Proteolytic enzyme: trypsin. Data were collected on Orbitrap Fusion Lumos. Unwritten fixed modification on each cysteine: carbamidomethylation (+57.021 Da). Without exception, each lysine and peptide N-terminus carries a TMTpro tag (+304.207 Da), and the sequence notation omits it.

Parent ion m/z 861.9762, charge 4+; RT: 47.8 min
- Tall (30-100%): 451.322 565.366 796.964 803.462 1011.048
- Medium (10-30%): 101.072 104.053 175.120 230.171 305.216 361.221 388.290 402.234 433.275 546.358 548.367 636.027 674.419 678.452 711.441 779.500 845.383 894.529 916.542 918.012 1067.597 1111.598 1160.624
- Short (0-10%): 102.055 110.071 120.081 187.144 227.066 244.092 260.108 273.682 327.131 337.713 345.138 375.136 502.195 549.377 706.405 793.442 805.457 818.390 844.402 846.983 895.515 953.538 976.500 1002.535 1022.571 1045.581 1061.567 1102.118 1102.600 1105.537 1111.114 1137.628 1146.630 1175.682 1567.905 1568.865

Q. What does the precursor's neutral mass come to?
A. Using (m/z − 1.00728) × 4, the mass is 3443.876 Da.

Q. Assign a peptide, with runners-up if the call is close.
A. QLQELEDKQNADISAMQDTINK
Confidence in the match: fairly confident
Other contenders: none

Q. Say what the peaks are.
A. 101.07 is immonium Q | 102.06 is immonium E | 104.05 is immonium M | 244.09 is internal QD | 260.11 is internal MQ | 305.22 is tag ion | 375.14 is internal MQD | 433.28 is b1 | 451.32 is y1 | 546.36 is b2 | 565.37 is y2 | 674.42 is b3 | 678.45 is y3 | 779.50 is y4 | 796.96 is b8 2+ | 803.46 is b4 | 894.53 is y5 | 916.54 is b5 | 918.01 is b10 2+ | 953.54 is b11 2+ | 1002.54 is b12-NH3 2+ | 1011.05 is b12 2+ | 1022.57 is y6 | 1045.58 is b6 | 1067.60 is b13 2+ | 1102.12 is b14-H2O 2+ | 1102.60 is b14-NH3 2+ | 1111.11 is b14 2+ | 1137.63 is b15-H2O 2+ | 1146.63 is b15 2+ | 1160.62 is b7

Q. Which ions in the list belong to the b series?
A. b1, b2, b3, b4, b5, b6, b7, b8, b10, b11, b12, b13, b14 and b15.